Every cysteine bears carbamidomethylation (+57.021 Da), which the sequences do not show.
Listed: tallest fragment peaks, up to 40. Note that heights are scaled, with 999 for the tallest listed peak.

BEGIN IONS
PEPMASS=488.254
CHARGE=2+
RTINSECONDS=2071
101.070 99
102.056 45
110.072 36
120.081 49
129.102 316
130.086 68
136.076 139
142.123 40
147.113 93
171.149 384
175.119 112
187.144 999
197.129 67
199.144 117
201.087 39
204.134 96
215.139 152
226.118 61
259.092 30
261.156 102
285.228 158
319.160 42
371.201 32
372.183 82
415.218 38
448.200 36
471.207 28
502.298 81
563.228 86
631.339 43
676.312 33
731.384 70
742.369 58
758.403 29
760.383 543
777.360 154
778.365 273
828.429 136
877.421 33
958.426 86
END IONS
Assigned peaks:
147.113 y1 +K
204.134 y2 +G
319.160 y3 +N(deam)
448.200 y4 +E
563.228 y5 +D
676.312 y6 +I
777.360 y7 +T
199.144 b2 +VV
129.102 y1-H2O
130.086 y1-NH3
171.149 a2
102.056 imm. E
Likeliest peptide: VVTIDEN(deam)GK
Assignment confidence: 0.99
Intensity explained: 29%; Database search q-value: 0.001; Protein: Succinate dehydrogenase [ubiquinone] flavoprotein subunit, mitochondrial (SdhAL, Q8SX97); Residues whose order the peaks leave open: none

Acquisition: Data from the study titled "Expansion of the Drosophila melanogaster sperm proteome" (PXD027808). The material is from Drosophila melanogaster. Proteomic analysis of sperm isolated from seminal vesicles of Drosophila melanogaster males to expand the sperm proteome. Sperm came from 7-day-old virgin and mated males, about 300 males pooled per replicate, with two biological replicates per condition planned. enzyme=trypsin. Spectrometer: Q Exactive.